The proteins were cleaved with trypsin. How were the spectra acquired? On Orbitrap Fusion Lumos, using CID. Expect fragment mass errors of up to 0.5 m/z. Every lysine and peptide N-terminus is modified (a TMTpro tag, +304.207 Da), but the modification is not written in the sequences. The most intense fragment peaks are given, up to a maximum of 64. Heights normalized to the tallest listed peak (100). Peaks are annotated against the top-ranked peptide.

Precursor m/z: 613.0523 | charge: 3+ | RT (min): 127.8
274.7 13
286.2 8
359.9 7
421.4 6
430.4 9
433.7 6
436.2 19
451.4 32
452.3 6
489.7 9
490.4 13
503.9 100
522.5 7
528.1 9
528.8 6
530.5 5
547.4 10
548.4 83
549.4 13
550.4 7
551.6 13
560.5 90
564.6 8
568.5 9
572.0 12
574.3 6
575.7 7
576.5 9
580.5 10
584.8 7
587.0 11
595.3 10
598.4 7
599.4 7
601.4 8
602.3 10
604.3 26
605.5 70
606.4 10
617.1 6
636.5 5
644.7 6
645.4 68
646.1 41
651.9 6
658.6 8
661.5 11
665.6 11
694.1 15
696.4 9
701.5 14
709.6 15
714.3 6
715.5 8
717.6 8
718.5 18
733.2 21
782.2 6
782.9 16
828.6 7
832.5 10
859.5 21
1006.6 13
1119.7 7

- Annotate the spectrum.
  - y1, 451.4
- y2, 548.4
- y3, 605.5
- y4, 718.5
- y4 2+, 359.9
- b5, 859.5
- b5 2+, 430.4
- b6, 1006.6
- b6 2+, 503.9
- b7, 1119.7
- b7 2+, 560.5
- b8 2+, 617.1
- b9 2+, 645.4
- b10 2+, 694.1
- y2-H2O, 530.5
- y9-H2O 2+, 651.9
- b5-H2O 2+, 421.4
- b9-H2O 2+, 636.5
- a3, 604.3
- y4-NH3 or y10-H2O 2+, 701.5
- y1 isotope, 452.3
- y2 isotope, 549.4
- y3 isotope, 606.4

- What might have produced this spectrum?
  1. IVDLNFLIGPK (0.99)

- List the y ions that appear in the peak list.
  y1, y2, y3 and y4.